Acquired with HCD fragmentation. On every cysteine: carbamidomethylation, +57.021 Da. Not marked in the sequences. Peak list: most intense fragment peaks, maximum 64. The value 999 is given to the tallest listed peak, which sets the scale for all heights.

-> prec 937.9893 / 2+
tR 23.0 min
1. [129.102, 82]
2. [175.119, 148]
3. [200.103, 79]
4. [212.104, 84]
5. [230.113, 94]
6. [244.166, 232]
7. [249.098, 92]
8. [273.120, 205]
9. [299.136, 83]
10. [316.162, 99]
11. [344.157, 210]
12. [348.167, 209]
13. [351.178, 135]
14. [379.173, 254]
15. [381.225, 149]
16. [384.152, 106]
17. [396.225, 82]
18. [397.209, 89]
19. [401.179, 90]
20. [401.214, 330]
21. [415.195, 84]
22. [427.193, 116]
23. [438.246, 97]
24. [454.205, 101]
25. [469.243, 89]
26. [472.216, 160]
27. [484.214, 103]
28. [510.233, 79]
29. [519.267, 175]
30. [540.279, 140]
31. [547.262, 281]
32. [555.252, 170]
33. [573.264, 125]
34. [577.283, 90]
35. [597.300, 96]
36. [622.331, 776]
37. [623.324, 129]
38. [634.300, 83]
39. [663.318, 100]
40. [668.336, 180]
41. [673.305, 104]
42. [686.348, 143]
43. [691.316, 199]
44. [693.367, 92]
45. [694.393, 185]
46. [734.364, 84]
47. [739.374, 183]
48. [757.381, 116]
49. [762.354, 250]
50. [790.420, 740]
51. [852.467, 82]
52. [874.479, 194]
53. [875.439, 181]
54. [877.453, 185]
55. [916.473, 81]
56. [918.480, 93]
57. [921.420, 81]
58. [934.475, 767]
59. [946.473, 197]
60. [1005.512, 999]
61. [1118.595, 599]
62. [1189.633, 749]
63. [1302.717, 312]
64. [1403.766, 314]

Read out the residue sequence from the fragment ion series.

Charge 2+ and m/z 937.9893 put the neutral mass of the precursor at 1873.964 Da.

Here is the y series, read from the C-terminus and starting from water plus a proton (19.018):
y2 244.166: +225.148 = a gap that may be K + P (this step gives no order)
y3 381.225: +137.059 = H
y4 438.246: +57.021 = G
y6 622.331: +184.085 = a gap that may be P + S (this step gives no order)
y7 693.367: +71.036 = A
y8 790.420: +97.053 = P
y9 877.453: +87.033 = S
y10 934.475: +57.022 = G
y11 1005.512: +71.037 = A
y12 1118.595: +113.083 = L/I
y13 1189.633: +71.038 = A
y14 1302.717: +113.084 = L/I
y15 1403.766: +101.049 = T
MH+ - last y ion: 471.21 = an open gap

b series, reading in from the N-terminus, initial value a proton (1.007):
b ion 273.120: +272.113 = an open gap
b ion 344.157: +71.037 = A
b ion 472.216: +128.059 = Q
b ion 573.264: +101.048 = T
b ion 686.348: +113.084 = L/I
b ion 757.381: +71.033 = A

Reading, N- to C-terminus: <gap 272.113>AQTLALAGSPA<gap 184.085>GH<gap 225.148> (unresolved stretches are given as masses). L is written for L/I.

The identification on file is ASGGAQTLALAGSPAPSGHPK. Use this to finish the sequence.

- ASGG: calculated 272.112, observed 272.113
- PS: calculated 184.085, observed 184.085
- PK: calculated 225.148, observed 225.148
Total: 1873.965 Da calculated, 1873.964 Da from the precursor.

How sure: 99%
Peaks accounted for: y1-H2O (129.10), internal-AQ (200.10), internal-QT-H2O (212.10), internal-QT (230.11), y2 (244.17), b4 (273.12), a5 (316.16), b5 (344.16), internal-PSGH (379.17), y3 (381.23), y4 (438.25), b6-H2O (454.21), b6 (472.22), internal-PAPSGH (547.26), b7-H2O (555.25), b7 (573.26), y6 (622.33), b8-H2O (668.34), b8 (686.35), y7 (693.37), b9-H2O (739.37), b9 (757.38), y8 (790.42), y9 (877.45), y10 (934.48), y11 (1005.51), y12 (1118.60), y13 (1189.63), y14 (1302.72), y15 (1403.77)